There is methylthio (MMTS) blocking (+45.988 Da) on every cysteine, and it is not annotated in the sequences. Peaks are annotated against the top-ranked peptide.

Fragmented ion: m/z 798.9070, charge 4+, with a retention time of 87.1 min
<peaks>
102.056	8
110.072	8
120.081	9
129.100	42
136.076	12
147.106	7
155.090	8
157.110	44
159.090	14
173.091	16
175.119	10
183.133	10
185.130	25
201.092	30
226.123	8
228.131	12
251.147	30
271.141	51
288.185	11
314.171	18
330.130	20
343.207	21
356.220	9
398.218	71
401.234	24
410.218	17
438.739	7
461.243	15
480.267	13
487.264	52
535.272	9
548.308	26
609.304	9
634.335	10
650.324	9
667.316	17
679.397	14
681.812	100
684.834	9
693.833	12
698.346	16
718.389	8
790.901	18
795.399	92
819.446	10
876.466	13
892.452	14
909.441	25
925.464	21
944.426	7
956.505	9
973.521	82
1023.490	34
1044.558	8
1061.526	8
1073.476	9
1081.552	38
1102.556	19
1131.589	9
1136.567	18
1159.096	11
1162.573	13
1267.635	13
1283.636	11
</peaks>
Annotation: {"102.056": "Imm-E", "110.072": "Imm-H", "129.100": "a2", "136.076": "Imm-Y", "157.110": "y1-H2O", "175.119": "y1", "271.141": "b3", "343.207": "y3", "438.739": "y8++", "480.267": "y4", "487.264": "y9++", "609.304": "y5", "650.324": "y13-NH3++", "819.446": "y7", "876.466": "y8", "892.452": "y17++", "956.505": "y18++", "973.521": "y9", "1044.558": "y10", "1102.556": "y20++", "1131.589": "y11"}
Candidates, best first:
1. GVNIGGAGSYIYEKPQIEGQSAPGPIEHPAR, 0.90
Modified residues: none
Elemental formula: C141H218N40O45
Calculated monoisotopic mass: 3191.6000 Da
Precursor mass error: -0.3 ppm
Share of listed intensity explained: 33%
Cleavages seen: 13 of 30
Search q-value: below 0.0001

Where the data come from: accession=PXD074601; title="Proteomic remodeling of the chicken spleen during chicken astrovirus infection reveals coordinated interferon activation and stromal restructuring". The sample was sourced from Gallus gallus. Sample details: strain: specific-pathogen-free White Leghorn; material: spleen; time: 4 days post-infection. Digest: trypsin. These spectra were measured on Q Exactive.